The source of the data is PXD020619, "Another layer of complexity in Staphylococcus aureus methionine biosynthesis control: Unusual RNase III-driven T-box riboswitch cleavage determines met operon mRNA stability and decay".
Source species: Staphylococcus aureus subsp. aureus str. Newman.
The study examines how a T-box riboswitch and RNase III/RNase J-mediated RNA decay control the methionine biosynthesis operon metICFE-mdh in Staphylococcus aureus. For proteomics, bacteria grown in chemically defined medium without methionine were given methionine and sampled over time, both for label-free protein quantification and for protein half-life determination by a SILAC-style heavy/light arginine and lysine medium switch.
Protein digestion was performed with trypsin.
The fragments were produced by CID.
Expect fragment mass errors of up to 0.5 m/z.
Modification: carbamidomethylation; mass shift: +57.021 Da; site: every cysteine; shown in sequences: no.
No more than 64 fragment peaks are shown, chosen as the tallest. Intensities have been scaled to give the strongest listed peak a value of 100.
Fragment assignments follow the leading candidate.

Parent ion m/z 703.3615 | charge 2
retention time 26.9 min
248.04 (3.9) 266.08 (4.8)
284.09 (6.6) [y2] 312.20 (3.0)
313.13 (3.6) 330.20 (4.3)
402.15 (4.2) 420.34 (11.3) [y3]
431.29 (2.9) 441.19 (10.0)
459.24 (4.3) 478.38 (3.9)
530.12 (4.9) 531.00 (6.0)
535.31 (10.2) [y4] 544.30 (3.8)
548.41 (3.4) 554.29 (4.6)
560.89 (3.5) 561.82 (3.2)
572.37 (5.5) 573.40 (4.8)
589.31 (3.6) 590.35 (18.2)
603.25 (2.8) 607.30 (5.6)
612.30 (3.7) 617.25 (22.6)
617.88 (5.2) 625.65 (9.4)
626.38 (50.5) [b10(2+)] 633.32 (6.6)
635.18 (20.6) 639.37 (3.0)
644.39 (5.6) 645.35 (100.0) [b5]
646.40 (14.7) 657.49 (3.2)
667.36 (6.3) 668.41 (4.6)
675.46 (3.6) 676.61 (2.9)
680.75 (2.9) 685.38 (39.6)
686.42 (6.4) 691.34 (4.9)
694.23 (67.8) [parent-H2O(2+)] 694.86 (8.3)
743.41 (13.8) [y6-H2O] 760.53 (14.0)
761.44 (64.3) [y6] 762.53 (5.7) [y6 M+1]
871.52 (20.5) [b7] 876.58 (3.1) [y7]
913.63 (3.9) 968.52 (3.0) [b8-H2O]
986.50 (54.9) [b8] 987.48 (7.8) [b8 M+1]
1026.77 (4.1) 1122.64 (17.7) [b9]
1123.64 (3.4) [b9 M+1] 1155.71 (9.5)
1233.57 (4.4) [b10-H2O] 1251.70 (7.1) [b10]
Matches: {"LSYR[+10.0083]DPEDK[+8.0142]EK[+8.0142]": "99%"}
Modifications: a heavy SILAC label on R4, a heavy SILAC label on K9 and a heavy SILAC label on K11
Molecular formula: C41[13C]18H94N8[15N]8O22
Error: -0.8 ppm
Cleavages seen: 6 of 10
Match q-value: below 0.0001
From protein: Threonine--tRNA ligase (thrS, A6QHL6)
Position in protein: 422-432
Stretches of unproven order: L1-R4, P6-E7